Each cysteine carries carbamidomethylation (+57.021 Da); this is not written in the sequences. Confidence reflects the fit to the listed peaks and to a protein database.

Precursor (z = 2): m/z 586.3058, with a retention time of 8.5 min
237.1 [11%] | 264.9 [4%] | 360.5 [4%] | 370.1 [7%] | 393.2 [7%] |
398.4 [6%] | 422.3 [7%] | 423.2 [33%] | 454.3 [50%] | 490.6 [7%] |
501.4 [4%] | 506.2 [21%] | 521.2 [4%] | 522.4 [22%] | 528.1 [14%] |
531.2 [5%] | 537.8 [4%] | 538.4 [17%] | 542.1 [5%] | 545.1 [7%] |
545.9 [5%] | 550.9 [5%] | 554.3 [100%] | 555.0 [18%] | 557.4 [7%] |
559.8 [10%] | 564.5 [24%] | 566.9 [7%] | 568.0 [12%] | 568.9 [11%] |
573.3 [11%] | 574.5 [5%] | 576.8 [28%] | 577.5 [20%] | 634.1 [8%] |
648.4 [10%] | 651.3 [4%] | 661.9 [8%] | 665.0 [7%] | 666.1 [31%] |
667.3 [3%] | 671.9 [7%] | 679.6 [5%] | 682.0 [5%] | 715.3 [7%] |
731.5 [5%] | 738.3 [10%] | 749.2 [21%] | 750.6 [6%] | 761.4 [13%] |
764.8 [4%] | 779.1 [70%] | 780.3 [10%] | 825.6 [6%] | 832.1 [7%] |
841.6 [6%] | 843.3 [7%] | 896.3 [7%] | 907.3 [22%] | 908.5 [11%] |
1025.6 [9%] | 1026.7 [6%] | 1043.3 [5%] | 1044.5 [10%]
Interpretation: TYKIKDM[Oxidation]EK
Estimated confidence: very strong, 99%
Formula: C51H86N12O17S
Error: +1.4 ppm
Explained intensity: 39%
Cleavages seen: 6 of 8
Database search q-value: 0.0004
Protein: Aldehyde-alcohol dehydrogenase (C8U37_1337, A0A2T5I843)
Location: 589-597
Neutral mass: 1170.597 Da
Order not fixed by the main ion series: T1-Y2, E8-K9
What each peak is: 237.1: a2 | 264.9: b2 | 393.2: b3 | 423.2: y3 | 454.3: y7++ | 506.2: b4 | 577.5: prec-H2O++ | 634.1: b5 | 666.1: y5 | 749.2: b6 | 779.1: y6 | 780.3: y6 iso1 | 896.3: b7 | 907.3: y7 | 908.5: y7 iso1

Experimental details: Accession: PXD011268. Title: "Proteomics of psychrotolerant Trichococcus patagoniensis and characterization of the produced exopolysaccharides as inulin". The sample derives from Trichococcus patagoniensis. Digested with trypsin. These are CID spectra acquired on LTQ Orbitrap. MS2 resolution: low (0.5 m/z tolerance).